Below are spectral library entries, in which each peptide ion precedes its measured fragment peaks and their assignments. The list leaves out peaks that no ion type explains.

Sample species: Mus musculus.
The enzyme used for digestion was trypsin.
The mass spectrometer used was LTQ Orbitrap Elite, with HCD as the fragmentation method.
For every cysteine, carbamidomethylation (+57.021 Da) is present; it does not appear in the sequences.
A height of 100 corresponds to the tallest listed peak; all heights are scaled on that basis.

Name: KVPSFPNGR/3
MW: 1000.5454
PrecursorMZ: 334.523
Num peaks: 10
120.081 100 imm. F
175.119 32 y1
197.627 9 b4-H2O(2+)
222.122 33 y4(2+)
232.141 11 y2
329.158 10 y3-NH3
346.185 38 y3
394.245 12 b4-H2O
412.255 12 b4
443.237 77 y4
Chance of being right: 99%

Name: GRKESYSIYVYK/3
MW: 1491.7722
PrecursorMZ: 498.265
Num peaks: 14
129.102 56 y1-H2O
130.086 21 y1-NH3
136.076 100 imm. Y
147.113 41 y1
310.177 47 y2
364.187 12 int. YSI
409.245 13 y3
461.245 11 b8(2+)
492.263 12 p-H2O(3+)
572.308 37 y4
685.392 14 y5
772.424 30 y6
790.385 10 b7-H2O
808.393 11 b7
Chance of being right: 99%